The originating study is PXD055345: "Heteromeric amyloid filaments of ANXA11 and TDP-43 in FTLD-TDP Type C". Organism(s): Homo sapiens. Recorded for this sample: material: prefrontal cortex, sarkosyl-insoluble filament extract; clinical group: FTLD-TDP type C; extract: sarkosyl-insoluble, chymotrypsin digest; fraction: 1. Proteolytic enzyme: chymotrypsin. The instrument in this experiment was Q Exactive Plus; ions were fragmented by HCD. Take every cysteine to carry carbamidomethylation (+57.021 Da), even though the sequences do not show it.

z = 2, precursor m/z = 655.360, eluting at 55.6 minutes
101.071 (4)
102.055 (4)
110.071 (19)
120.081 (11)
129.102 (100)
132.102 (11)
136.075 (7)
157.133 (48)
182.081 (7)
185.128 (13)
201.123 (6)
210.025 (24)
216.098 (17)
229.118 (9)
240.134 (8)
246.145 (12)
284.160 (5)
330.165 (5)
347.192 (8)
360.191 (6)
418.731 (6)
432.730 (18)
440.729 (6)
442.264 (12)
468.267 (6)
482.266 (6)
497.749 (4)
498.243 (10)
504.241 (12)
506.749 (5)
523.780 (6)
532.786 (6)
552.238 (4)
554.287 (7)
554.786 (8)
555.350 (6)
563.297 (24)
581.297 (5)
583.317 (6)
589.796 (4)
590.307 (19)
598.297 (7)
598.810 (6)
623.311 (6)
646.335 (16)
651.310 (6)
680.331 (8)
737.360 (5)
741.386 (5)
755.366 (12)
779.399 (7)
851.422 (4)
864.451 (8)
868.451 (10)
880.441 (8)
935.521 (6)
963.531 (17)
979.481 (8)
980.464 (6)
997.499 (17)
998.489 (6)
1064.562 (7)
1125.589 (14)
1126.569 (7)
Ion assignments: 132.102 y1+ +L, 246.145 y2+ +N, 347.192 y3+ +T, 583.317 y5+ +HV, 755.366 y7+ +GD, 868.451 y8+ +L, 997.499 y9+ +E, 1125.589 y10+ +K, 563.297 y10++, 185.128 b2+ +AI, 442.264 b4+ +KE, 555.350 b5+ +L, 864.451 b8+ +GDH, 432.730 b8++, 963.531 b9+ +V, 482.266 b9++, 1064.562 b10+ +T, 532.786 b10++, 229.118 y2-NH3+, 330.165 y3-NH3+, 680.331 y6-H2O+, 737.360 y7-H2O+, 851.422 y8-NH3+, 979.481 y9-H2O+, 980.464 y9-NH3+, 554.287 y10-H2O++, 554.786 y10-NH3++, 523.780 b10-H2O++, 581.297 b11-NH3++, 157.133 a2+, 201.123 internal VT, 216.098 internal TN, 102.055 immonium E, 110.071 immonium H
Interpretation: AIKELGDHVTNL (0.99)
Modified residues: none; Share of listed intensity explained: 53%; Bonds covered: 9 of 11; Precursor neutral mass: 1308.705 Da; Cleavage: one end was not made by the enzyme; Order not shown by the fragments: A1-I2, G6-D7